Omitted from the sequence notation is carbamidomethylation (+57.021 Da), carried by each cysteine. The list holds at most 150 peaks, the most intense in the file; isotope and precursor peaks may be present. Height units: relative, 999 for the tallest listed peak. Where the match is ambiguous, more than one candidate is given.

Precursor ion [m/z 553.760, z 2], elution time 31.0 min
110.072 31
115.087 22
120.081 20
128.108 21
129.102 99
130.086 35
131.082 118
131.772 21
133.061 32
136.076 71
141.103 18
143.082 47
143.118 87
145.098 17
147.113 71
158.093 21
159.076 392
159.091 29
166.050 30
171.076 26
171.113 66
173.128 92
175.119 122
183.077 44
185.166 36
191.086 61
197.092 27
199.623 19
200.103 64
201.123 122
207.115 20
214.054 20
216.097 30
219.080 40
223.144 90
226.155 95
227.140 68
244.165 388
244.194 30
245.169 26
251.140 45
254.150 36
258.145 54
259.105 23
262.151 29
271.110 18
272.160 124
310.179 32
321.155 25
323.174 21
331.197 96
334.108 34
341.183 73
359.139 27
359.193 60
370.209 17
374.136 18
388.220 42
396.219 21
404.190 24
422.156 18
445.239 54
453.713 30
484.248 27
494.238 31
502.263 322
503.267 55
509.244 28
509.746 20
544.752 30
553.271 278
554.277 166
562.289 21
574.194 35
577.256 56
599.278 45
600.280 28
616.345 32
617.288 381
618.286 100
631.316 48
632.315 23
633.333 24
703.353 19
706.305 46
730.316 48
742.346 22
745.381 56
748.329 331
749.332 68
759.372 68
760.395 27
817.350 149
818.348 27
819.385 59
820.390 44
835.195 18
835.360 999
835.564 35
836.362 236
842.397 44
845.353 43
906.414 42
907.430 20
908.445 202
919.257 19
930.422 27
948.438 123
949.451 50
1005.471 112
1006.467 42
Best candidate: TGLSMDGGGSPK
Certainty: secure, 99%
Modified residues: none | Chemical formula: C44H75N13O18S | Bond coverage: 11 of 11 | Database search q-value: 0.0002 | Organism: Homo sapiens | Observed mass: 1105.505 Da | Residues whose order the peaks leave open: none
Assignments: {"147.113": "y1", "244.165": "y2", "331.197": "y3", "388.220": "y4", "445.239": "y5", "502.263": "y6", "617.288": "y7", "748.329": "y8", "835.360": "y9", "948.438": "y10", "1005.471": "y11", "159.076": "b2", "272.160": "b3", "359.193": "b4", "129.102": "y1-H2O", "130.086": "y1-NH3", "226.155": "y2-H2O", "227.140": "y2-NH3", "370.209": "y4-H2O", "484.248": "y6-H2O", "599.278": "y7-H2O", "730.316": "y8-H2O", "817.350": "y9-H2O", "254.150": "b3-H2O", "341.183": "b4-H2O", "845.353": "b10-H2O", "131.082": "a2", "544.752": "prec-H2O^2", "143.118": "GL-CO internal", "171.113": "GL internal", "173.128": "LS-CO internal", "191.086": "SM-CO internal", "201.123": "LS internal", "219.080": "SM internal", "258.145": "GLS internal", "259.105": "GGGS internal", "334.108": "SMD internal", "245.169": "y2 13C", "503.267": "y6 13C", "600.280": "y7-H2O 13C", "618.286": "y7 13C", "749.332": "y8 13C", "818.348": "y9-H2O 13C", "836.362": "y9 13C", "1006.467": "y11 13C"}

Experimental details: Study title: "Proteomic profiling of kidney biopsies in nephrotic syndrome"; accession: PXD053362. Sample source (organism): Homo sapiens. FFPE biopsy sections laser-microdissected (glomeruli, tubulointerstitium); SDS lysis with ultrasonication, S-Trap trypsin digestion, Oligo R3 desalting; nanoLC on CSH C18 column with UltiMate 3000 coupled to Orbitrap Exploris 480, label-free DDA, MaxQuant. The sample: material: laser-microdissected kidney biopsy tissue (FFPE); clinical group: idiopathic nephrotic syndrome. Digestion of the proteins employed trypsin. Data were collected with HCD fragmentation on Orbitrap Exploris 480.